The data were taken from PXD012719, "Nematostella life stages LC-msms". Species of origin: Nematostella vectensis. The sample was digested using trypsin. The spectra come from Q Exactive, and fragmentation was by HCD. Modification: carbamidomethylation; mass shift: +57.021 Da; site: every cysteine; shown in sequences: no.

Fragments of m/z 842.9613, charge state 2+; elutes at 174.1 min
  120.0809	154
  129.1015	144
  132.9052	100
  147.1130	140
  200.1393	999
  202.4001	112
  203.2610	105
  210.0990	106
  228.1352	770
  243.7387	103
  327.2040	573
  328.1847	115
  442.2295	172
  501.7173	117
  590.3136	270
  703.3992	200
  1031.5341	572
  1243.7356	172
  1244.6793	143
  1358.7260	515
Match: NLVDLVNDVISNLEK
Match probability: 0.99
Modifications: none; Formula: C73H125N19O26; Mass error: +2.2 ppm; Bonds covered: 7 of 14; Protein: Calponin-homology (CH) domain-containing protein (NEMVEDRAFT_v1g211305, A7SF38); Location: 289-303; Measured neutral mass: 1683.908 Da; Order not fixed by the main ion series: N1-L2, L5-V6, N7-V9, S11-E14
Assignments: 129.1015 is y1-H2O; 147.1130 is y1; 200.1393 is a2; 228.1352 is b2; 327.2040 is b3; 328.1847 is int(LVD); 442.2295 is b4; 590.3136 is y5; 703.3992 is y6; 1031.5341 is y9; 1358.7260 is y12